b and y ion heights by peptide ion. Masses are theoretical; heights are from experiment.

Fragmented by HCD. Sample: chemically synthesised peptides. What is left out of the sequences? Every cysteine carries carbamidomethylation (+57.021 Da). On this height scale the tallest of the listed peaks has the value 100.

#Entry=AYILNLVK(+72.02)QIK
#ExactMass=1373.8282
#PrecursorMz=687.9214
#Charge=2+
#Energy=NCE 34
peak_mz   I         Ion
147.11    12        y1
235.11    100       b2
260.20    7         y2
344.22    1         y5++
348.19    36        b3
388.26    16        y3
400.77    1         y6++
461.28    5         b4
575.32    3         b5
588.37    52        y4
688.40    16        b6
800.52    25        y6
914.57    68        y7
1027.65   58        y8
1140.74   17        y9
$$$$

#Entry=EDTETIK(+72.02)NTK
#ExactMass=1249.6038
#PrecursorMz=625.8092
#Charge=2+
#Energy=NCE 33
peak_mz   I         Ion
147.11    26        y1
245.08    27        b2
248.16    16        y2
338.21    3         y5++
346.12    8         b3
362.20    50        y3
388.73    1         y6++
475.17    1         b4
562.32    100       y4
576.21    2         b5
675.40    51        y5
776.45    98        y6
905.49    29        y7
1006.54   28        y8
1121.57   5         y9
$$$$

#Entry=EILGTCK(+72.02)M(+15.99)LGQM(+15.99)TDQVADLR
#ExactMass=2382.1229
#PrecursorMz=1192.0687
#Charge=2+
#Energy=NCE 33
peak_mz   I         Ion
175.12    18        y1
243.13    19        b2
288.20    100       y2
356.22    3         b3
403.23    17        y3
474.27    29        y4
573.34    12        y5
701.39    33        y6
816.42    13        y7
917.47    26        y8
1064.50   13        y9
1249.58   41        y11
1362.67   23        y12
1509.70   9         y13
$$$$

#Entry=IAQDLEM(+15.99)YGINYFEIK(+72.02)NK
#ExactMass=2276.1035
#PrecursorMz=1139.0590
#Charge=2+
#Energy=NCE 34
peak_mz   I         Ion
147.11    12        y1
185.13    18        b2
261.16    46        y2
313.19    10        b3
428.21    55        b4
461.27    100       y3
574.36    50        y4
703.40    25        y5
817.38    9         b7
850.47    26        y6
1013.53   24        y7
1127.57   51        y8
1297.68   38        y10
1460.74   31        y11
1607.78   16        y12
$$$$

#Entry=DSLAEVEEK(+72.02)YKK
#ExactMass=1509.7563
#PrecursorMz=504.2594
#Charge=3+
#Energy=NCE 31
peak_mz   I         Ion
147.11    100       y1
203.07    6         b2
275.21    3         y2
316.15    7         b3
384.22    2         y5++
438.27    4         y3
562.80    7         y8++
598.31    17        y9++
638.39    3         y4
654.86    6         y10++
767.43    3         y5
873.38    1         b8
896.47    16        y6
995.54    9         y7
1124.58   3         y8
$$$$